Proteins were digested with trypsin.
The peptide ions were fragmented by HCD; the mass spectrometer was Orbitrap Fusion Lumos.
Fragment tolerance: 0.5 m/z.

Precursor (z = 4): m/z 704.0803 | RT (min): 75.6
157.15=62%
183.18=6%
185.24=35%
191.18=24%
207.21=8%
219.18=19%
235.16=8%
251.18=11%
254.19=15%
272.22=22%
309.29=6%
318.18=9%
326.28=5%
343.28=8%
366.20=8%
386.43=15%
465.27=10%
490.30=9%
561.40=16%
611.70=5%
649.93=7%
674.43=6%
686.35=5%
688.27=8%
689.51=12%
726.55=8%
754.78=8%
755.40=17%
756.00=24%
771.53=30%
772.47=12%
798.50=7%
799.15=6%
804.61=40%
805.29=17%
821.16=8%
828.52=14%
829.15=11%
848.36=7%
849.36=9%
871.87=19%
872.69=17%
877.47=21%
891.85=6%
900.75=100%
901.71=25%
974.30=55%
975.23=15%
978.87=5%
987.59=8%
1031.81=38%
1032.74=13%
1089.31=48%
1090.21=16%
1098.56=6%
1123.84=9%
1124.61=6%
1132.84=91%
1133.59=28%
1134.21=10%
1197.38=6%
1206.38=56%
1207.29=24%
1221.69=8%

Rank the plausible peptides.
ALSMFSDDFGSFMRPHSEPLAFPAR
Certainty: high, 90%

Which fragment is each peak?
y16++ = 900.75, y20++ = 1132.84, y1-H2O or a2 = 157.15, y21++ = 1206.38, y17++ = 974.30, y19++ = 1089.31, y21+++ = 804.61, y18++ = 1031.81, b2 = 185.24, y7 = 771.53, b3 = 272.22, y23+++ = 877.47, y5 = 561.40, y7++ = 386.43, b3-H2O = 254.19, y14++ = 828.52, y7 M+1 = 772.47, y12++ = 689.51, y4 = 490.30, b8-H2O = 849.36, y20-H2O++ = 1123.84, y19+++ = 726.55, y3 = 343.28, y18+++ = 688.27, y9 = 987.59, y11 = 1221.69, y17+++ = 649.93, y22+++ = 848.36, y6 = 674.43, y3-NH3 = 326.28

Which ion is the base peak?
The ion y16++ gives the peak at m/z 900.75; it corresponds to the last 16 residues (GSFMRPHSEPLAFPAR), charge 2+.

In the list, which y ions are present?
y3, y4, y5, y6, y7, y9, y11, y12, y14, y16, y17, y18, y19, y20, y21, y22 and y23.

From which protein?
Heat shock protein beta-7 (HSPB7, Q9UBY9), residues 44 to 68.

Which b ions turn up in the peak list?
b2 and b3.